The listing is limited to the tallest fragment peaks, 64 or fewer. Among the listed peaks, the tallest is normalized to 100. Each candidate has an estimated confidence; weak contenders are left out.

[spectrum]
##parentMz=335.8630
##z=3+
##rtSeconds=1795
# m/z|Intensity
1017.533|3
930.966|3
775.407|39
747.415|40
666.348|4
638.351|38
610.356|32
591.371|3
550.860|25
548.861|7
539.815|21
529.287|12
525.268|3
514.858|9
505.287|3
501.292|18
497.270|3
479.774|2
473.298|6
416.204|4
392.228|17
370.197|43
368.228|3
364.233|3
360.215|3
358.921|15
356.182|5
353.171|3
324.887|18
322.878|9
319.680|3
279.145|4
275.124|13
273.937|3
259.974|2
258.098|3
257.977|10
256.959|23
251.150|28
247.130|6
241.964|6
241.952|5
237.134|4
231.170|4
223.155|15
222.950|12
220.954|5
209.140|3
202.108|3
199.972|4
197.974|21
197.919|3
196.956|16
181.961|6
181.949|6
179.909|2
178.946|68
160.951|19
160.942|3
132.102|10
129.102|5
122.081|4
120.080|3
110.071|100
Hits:
1) HLHIHHVI (very strong)
Mods: none
Chemical formula: C47H72N16O9
Monoisotopic mass: 1004.5668 Da
Error: +0.3 ppm
Intensity explained: 48%
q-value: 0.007
Source protein: Mitogen-activated protein kinase kinase kinase kinase 4 (MAP4K4, O95819)
Position in protein: 143-150
Species: Homo sapiens
Measured neutral mass: 1004.567 Da
Fragment ions:
110.071 imm H
132.102 y1
223.155 a2
231.170 y2
251.150 b2
319.680 b5^2
360.215 a3
364.233 internal LHI
368.228 y3
370.197 b3-H2O
473.298 a4
501.292 b4
505.287 y4
525.268 internal HIHH
610.356 a5
638.351 b5
747.415 a6
775.407 b6

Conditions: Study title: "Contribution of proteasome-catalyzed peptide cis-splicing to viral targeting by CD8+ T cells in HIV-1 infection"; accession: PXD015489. The sample was taken from Homo sapiens. Sample details: strain: C8166; material: T cell line cells; treatment: HIV-1 IIIB infection; extract: HLA class I-bound peptides (W6/32 immunoprecipitation). Take into account that no protease digestion was applied to these peptides. Measured on Orbitrap Fusion Lumos.